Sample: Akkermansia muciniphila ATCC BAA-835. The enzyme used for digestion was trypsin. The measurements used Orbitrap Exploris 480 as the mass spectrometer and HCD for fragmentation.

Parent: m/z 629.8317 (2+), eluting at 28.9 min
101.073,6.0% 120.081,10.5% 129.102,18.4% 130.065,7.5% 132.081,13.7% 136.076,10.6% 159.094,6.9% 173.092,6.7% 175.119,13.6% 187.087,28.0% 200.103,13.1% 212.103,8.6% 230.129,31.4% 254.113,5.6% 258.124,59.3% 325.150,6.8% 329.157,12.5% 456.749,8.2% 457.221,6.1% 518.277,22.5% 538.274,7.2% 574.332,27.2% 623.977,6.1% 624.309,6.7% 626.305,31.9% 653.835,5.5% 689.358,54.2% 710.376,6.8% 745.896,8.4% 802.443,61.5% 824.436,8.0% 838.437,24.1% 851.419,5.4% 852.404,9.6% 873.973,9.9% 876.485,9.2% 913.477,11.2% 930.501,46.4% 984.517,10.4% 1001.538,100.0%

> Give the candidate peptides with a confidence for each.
{"AWAQIDTNALR": "high"}

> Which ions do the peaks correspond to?
101.073  immonium Q
159.094  immonium W
175.119  y1
200.103  int(AQ)
230.129  a2
258.124  b2
329.157  b3
456.749  y8-H2O²⁺
457.221  b4
574.332  y5
689.358  y6
802.443  y7
913.477  y8-NH3
930.501  y8
984.517  y9-NH3
1001.538  y9

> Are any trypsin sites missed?
Zero missed sites.

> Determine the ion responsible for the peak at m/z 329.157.
Identity of m/z 329.157: b3 - the first 3 residues (AWA), charge 1+.

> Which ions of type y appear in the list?
y1, y5, y6, y7, y8 and y9.